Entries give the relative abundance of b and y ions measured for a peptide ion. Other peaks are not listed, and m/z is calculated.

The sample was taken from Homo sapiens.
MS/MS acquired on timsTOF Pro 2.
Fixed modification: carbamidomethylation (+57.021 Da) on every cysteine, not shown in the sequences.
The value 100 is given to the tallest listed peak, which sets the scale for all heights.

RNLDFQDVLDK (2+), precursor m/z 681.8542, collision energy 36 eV
375.224	100	y3
474.292	69	y4
499.262	41	b4
589.319	41	y5
774.389	41	b6
889.416	32	b7
988.485	29	b8
1101.569	59	b9

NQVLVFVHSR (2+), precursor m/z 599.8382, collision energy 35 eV
243.109	30	b2
342.177	22	b3
399.210	27	y3
455.261	27	b4
498.278	24	y4
554.330	18	b5
645.347	23	y5
701.398	12	b6
744.415	100	y6
800.466	20	b7
857.499	46	y7
956.568	61	y8

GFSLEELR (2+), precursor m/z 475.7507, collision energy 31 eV
205.097	3	b2
288.203	7	y2
292.129	3	b3
405.213	2	b4
417.246	15	y3
534.256	2	b5
546.288	26	y4
659.372	24	y5
746.404	100	y6
776.383	1	b7
893.473	2	y7

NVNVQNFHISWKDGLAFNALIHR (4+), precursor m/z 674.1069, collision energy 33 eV
214.119	73	b2
269.677	100	y4++
312.178	70	y2
328.162	16	b3
362.217	86	y6++
425.262	54	y3
427.230	78	b4
435.751	60	y7++
538.346	42	y4
556.322	70	y10++
609.383	54	y5
613.836	80	y11++
670.331	60	b11++
677.883	84	y12++
723.426	31	y6
814.439	73	y14++
816.400	59	b7
870.494	38	y7
870.981	35	y15++
939.510	61	y16++
941.532	7	y8
1013.044	61	y17++
1054.616	44	y9
1070.066	38	y18++
1111.637	50	y10
1134.095	25	y19++
1135.079	39	b20++
1226.664	33	y11
1354.759	36	y12

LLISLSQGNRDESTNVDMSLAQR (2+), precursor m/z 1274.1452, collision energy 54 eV
540.376	99	b5
705.371	100	y6
1033.510	13	y9
1082.632	92	b10
1134.557	89	y10
1350.632	73	y12

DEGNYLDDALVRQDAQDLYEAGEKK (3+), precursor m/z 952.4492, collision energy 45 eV
302.098	96	b3
331.179	54	y6++
416.141	76	b4
461.272	100	y4
579.205	48	b5
661.352	55	y6
807.316	41	b7
824.415	89	y7
825.908	49	y14++
875.442	97	y15++
1025.016	85	y18++
1082.529	81	y19++
1139.072	77	y20++
1220.603	52	y21++
1306.135	59	y23++
1675.756	39	b15

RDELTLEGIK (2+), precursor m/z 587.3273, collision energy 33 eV
260.197	32	y2
272.135	43	b2
317.218	68	y3
401.178	49	b3
446.261	80	y4
514.262	87	b4
559.345	28	y5
615.310	100	b5
728.394	64	b6
773.477	46	y7
857.436	73	b7
902.519	29	y8
914.458	48	b8
1017.546	42	y9
1027.542	54	b9

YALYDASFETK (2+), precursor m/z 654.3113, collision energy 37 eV
235.108	23	b2
348.192	66	b3
377.203	10	y3
511.255	16	b4
524.271	21	y4
611.304	51	y5
626.282	14	b5
682.341	100	y6
697.319	22	b6
797.368	69	y7
931.420	13	b8
960.431	86	y8
1073.515	78	y9
1144.552	28	y10

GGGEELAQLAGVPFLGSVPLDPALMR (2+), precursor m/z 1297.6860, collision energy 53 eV
543.241	61	b6
587.333	100	y5
614.278	18	b7
702.360	79	y6
742.337	48	b8
855.421	45	b9
912.497	55	y8
926.458	51	b10
983.479	44	b11
1011.566	45	y9
1082.548	46	b12
1098.598	25	y10
1155.619	52	y11
1439.753	53	b15

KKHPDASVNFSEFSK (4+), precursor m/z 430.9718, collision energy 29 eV
381.213	29	y3
382.706	72	b7++
432.240	71	b8++
489.262	100	b9++
510.256	51	y4
597.288	36	y5
606.336	60	b5
677.373	6	b6
744.356	40	y6
764.405	47	b7
863.473	26	b8
977.516	26	b9

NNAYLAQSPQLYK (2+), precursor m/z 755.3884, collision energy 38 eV
229.093	54	b2
300.130	100	b3
310.176	81	y2
423.260	26	y3
463.194	44	b4
576.278	53	b5
647.315	52	b6
648.372	43	y5
735.404	74	y6
775.373	43	b7
862.405	56	b8
863.462	40	y7
934.499	67	y8
1047.583	64	y9
1200.601	5	b11
1210.647	58	y10
1281.684	28	y11